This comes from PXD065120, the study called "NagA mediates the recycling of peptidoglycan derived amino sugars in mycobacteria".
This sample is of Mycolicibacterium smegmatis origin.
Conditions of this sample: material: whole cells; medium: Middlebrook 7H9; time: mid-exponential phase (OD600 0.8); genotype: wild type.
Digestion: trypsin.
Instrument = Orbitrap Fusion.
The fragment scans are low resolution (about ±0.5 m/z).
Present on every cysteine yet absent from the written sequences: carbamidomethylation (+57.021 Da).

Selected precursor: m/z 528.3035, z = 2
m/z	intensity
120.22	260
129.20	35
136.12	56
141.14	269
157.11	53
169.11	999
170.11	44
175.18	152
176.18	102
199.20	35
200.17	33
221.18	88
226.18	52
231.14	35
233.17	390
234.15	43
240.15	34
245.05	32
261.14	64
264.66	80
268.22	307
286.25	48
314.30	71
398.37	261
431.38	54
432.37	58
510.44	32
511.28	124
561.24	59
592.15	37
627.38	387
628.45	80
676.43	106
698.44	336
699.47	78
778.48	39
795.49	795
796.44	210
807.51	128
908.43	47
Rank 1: LFPAVPQQR (secure, 99%)
Formula: C49H78N14O12; Monoisotopic mass: 1054.5924 Da; Precursor error: +0.1 ppm; Explained intensity: 57%; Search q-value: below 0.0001; Protein: Homoserine kinase (thrB, A0R219); Neutral mass: 1054.592 Da; Order not shown by the fragments: L1-F2
Assignments: y1 +R 175.18, y3 +QQ 431.38, y4++ +P 264.66, y5 +V 627.38, y5++ 314.30, y6 +A 698.44, y7 +P 795.49, y7++ 398.37, b2 +LF 261.14, y1-H2O 157.11, y2-NH3 286.25, y4-NH3 511.28, y7-NH3 778.48, b5-H2O 510.44, a2 233.17, immonium F 120.22, y5 13C 628.45, y6 13C 699.47, y7 13C 796.44